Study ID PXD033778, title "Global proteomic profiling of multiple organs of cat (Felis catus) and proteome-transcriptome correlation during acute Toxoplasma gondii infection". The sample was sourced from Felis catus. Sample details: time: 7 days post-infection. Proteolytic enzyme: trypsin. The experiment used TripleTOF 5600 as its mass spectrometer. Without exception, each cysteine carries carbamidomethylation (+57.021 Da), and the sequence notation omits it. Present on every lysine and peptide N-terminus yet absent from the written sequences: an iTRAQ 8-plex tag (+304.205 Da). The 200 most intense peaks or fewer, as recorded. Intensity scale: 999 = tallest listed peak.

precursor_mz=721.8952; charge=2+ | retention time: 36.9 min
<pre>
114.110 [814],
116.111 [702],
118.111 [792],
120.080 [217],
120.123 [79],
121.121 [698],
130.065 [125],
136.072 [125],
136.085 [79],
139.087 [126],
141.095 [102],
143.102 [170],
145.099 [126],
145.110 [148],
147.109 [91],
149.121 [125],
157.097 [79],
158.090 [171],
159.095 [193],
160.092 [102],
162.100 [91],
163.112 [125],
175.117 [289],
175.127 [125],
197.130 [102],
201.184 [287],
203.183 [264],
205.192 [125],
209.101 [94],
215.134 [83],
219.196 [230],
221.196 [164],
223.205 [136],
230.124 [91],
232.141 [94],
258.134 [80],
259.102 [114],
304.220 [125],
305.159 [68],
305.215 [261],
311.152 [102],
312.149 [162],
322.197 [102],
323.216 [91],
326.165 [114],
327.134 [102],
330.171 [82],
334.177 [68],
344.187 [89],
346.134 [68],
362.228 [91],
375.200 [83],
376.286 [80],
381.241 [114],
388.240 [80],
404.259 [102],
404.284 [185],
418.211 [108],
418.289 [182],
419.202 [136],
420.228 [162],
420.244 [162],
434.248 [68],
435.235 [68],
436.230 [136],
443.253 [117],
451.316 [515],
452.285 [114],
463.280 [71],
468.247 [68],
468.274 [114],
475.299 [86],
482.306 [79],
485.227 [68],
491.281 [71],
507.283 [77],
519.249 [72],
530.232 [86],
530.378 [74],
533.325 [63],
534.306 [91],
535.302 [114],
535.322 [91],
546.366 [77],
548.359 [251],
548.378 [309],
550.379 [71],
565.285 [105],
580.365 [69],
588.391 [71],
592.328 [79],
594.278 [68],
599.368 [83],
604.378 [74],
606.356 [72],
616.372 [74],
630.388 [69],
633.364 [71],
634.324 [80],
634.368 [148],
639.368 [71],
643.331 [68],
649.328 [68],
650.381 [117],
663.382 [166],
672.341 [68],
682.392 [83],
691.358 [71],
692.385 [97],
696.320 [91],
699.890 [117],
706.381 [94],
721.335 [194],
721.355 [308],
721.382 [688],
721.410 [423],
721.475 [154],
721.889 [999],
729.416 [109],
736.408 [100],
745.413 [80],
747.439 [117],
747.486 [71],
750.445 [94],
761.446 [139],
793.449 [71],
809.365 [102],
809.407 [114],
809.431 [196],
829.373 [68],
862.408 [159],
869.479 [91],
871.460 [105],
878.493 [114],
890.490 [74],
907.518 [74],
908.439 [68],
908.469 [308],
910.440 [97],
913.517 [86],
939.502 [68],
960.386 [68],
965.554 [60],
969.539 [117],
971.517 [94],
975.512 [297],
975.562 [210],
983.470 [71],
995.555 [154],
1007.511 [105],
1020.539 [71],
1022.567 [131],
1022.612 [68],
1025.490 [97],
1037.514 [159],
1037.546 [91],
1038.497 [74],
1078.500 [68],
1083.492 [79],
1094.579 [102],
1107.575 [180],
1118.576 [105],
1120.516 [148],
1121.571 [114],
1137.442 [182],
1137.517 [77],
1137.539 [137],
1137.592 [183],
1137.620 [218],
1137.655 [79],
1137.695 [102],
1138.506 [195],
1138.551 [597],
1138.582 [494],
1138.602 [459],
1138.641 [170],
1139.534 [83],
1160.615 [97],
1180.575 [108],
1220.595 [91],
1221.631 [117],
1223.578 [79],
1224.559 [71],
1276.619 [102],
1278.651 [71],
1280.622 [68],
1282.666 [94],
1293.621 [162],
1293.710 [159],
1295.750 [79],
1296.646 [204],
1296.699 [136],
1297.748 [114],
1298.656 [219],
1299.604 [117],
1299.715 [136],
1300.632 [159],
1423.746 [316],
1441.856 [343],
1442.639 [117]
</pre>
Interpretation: TEVLMENFR (prob. 90%)
Modified residues: only the fixed ones
Monoisotopic mass: 1441.7542 Da
Precursor mass error: +15.0 ppm
Species: Felis catus
Neutral mass: 1441.776 Da
Assigned peaks: 114.110 [reporter], 116.111 [reporter], 118.111 [reporter], 120.123 [reporter], 121.121 [reporter], 158.090 [y1-NH3], 175.117 [y1], 305.159 [y2-NH3], 305.215 [whole tag], 419.202 [y3-NH3], 436.230 [y3], 519.249 [y8++], 535.302 [b2], 616.372 [b3-H2O], 634.368 [b3], 696.320 [y5], 809.407 [y6], 878.493 [b5], 908.469 [y7], 1037.514 [y8], 1121.571 [b7]
Apparently also in the isolation window: DIVQFVPYR, 2+, precursor 720.90. Ions: 435.235 [y3], 533.325 [b2], 534.306 [y4], 809.431 [y6], 907.518 [b5]